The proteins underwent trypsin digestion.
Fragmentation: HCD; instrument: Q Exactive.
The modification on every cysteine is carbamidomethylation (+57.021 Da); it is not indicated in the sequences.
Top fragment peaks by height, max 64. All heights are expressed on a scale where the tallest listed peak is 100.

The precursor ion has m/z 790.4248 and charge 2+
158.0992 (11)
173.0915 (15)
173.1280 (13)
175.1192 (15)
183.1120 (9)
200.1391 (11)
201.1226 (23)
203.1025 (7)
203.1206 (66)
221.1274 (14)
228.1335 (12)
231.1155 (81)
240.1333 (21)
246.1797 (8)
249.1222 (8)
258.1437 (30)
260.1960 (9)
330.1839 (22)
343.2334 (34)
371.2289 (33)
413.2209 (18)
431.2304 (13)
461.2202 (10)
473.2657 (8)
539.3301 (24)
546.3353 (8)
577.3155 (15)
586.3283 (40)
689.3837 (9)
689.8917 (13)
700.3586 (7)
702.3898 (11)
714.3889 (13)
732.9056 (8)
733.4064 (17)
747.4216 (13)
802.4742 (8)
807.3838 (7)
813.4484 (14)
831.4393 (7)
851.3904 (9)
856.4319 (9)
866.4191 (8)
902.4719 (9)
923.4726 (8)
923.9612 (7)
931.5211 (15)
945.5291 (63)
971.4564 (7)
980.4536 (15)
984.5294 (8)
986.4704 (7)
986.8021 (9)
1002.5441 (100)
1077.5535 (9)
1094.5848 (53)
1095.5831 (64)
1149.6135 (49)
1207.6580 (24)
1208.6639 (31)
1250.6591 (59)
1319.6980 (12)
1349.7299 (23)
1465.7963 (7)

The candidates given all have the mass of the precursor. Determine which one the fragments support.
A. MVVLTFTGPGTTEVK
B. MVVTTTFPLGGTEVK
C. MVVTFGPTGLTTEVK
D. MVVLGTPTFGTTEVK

(C)
The matched b and y ions number 6 for A, 7 for B, 12 for C and 6 for D.

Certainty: 99%
Fragment assignments: 173.1280 = internal-VT-CO, 183.1120 = internal-VT-H2O, 201.1226 = internal-VT, 203.1025 = internal-TT, 203.1206 = a2, 221.1274 = internal-TF-CO, 231.1155 = b2, 246.1797 = y2, 249.1222 = internal-TF, 330.1839 = b3, 413.2209 = b4-H2O, 431.2304 = b4, 473.2657 = y9++, 577.3155 = y5, 747.4216 = y7, 831.4393 = y8-NH3, 945.5291 = y9, 984.5294 = y10-H2O, 1002.5441 = y10, 1149.6135 = y11, 1250.6591 = y12, 1349.7299 = y13